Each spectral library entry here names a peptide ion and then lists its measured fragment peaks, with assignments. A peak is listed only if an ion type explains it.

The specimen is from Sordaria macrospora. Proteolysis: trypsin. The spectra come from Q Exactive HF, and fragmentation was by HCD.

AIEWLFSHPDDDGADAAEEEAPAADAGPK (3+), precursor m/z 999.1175
(226.155 5)[y2-H2O] (241.082 4)[int EE-H2O] (243.135 3)[int IE] (244.167 6)[y2]
(258.110 3)[int ADA] (259.093 16)[int EE] (301.187 17)[y3] (314.172 13)[b3]
(316.127 4)[int EW] (330.131 4)[int AEE] (355.161 9)[int PAAD] (372.225 31)[y4]
(455.224 3)[y10-NH3++] (472.254 3)[a4] (487.254 12)[y5] (500.249 10)[b4]
(558.285 4)[y6] (613.340 4)[b5] (629.322 11)[y7] (726.379 100)[y8]
(797.419 40)[y9] (926.460 33)[y10] (966.488 3)[b8-H2O] (984.484 4)[b8]
(1055.504 27)[y11] (1184.534 17)[y12] (1255.572 9)[y13] (1554.699 4)[b14]
(1669.693 11)[b15] (1740.729 6)[b16] (1811.788 6)[b17]
ID confidence: confident, 99%

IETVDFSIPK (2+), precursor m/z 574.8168
(84.045 8)[immonium E-H2O] (84.082 9)[immonium K-NH3] (86.097 100)[immonium L/I] (102.056 7)[immonium E]
(120.081 15)[immonium F] (129.103 12)[y1-H2O] (130.087 3)[y1-NH3] (147.113 9)[y1]
(173.129 12)[int TV-CO] (183.113 2)[int TV-H2O] (201.124 6)[int TV] (215.140 44)[a2]
(226.155 7)[y2-H2O] (243.134 30)[b2] (244.166 52)[y2] (263.104 3)[int DF]
(316.151 6)[int TVD] (326.170 5)[b3-H2O] (332.124 7)[int DFS-H2O] (344.183 3)[b3]
(350.134 2)[int DFS] (357.248 2)[y3] (444.278 2)[y4] (463.219 3)[int TVDF]
(591.347 3)[y5] (706.380 8)[y6] (805.450 2)[y7] (906.494 13)[y8]
(1035.518 3)[y9]
ID confidence: confident, 99%

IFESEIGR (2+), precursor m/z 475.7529
(86.097 100)[immonium L/I] (102.056 5)[immonium E] (112.088 2)[immonium R-NH3] (120.081 58)[immonium F]
(158.093 5)[y1-NH3] (175.120 9)[y1] (215.115 3)[y2-NH3] (232.141 7)[y2]
(233.165 46)[a2] (249.123 8)[int FE-CO] (261.161 10)[b2] (277.119 5)[int FE]
(328.115 2)[int ESE-H2O] (328.197 2)[y3-NH3] (345.225 11)[y3] (346.125 3)[int ESE]
(561.300 29)[y5] (672.331 7)[y6-H2O] (690.344 39)[y6] (837.412 21)[y7]
ID confidence: confident, 99%

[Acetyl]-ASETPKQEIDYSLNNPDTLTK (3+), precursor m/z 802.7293
(199.072 10)[int SE-H2O] (201.087 11)[b2] (213.087 13)[int PD] (217.082 26)[int SE]
(226.156 33)[int PK] (229.093 7)[int NN] (248.161 24)[y2] (251.103 32)[int YS]
(296.125 8)[int PDT-H2O] (312.119 34)[b3-H2O] (314.133 25)[int PDT] (318.129 12)[int SET]
(330.128 8)[b3] (348.120 7)[int DYS-H2O] (361.242 10)[y3] (366.129 8)[int DYS]
(413.161 7)[b4-H2O] (431.177 30)[b4] (462.293 34)[y4] (483.257 11)[int PKQE]
(596.338 24)[int PKQEI] (674.375 100)[y6] (711.370 55)[int PKQEID] (784.383 22)[b7]
(788.409 33)[y7] (895.421 8)[b8-H2O] (902.462 71)[y8] (913.433 55)[b8]
(1015.534 25)[y9] (1026.501 9)[b9] (1085.553 10)[y10-NH3] (1102.570 27)[y10]
(1141.539 68)[b10] (1373.612 10)[b12-H2O] (1380.644 10)[y12]
ID confidence: confident, 99%

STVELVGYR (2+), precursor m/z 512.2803
(72.082 100)[immonium V] (74.061 5)[immonium T] (84.045 8)[immonium E-H2O] (86.097 55)[immonium L/I]
(136.076 33)[immonium Y] (158.093 5)[y1-NH3] (161.092 24)[a2] (171.076 21)[b2-H2O]
(173.128 16)[int TV-CO] (175.119 22)[y1] (189.087 28)[b2] (201.124 9)[int TV]
(229.118 21)[int VE] (270.145 22)[b3-H2O] (395.204 35)[y3] (494.274 39)[y4]
(607.358 48)[y5] (718.388 6)[y6-H2O] (736.400 52)[y6] (835.467 34)[y7]
ID confidence: confident, 99%

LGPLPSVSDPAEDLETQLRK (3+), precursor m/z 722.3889
(240.172 11)[a3] (266.150 33)[int PSV-H2O] (268.166 68)[b3] (284.161 12)[int PSV]
(371.193 13)[int PSVS] (413.168 10)[int DPAE] (486.219 63)[int PSVSD] (645.407 26)[y5]
(774.446 11)[y6] (887.530 23)[y7] (1002.553 25)[y8] (1131.592 10)[y9]
(1202.636 7)[y10] (1282.681 7)[y11-NH3] (1299.690 100)[y11] (1414.699 9)[y12]
(1501.720 24)[y13] (1502.751 22)[b15-H2O]
ID confidence: confident, 99%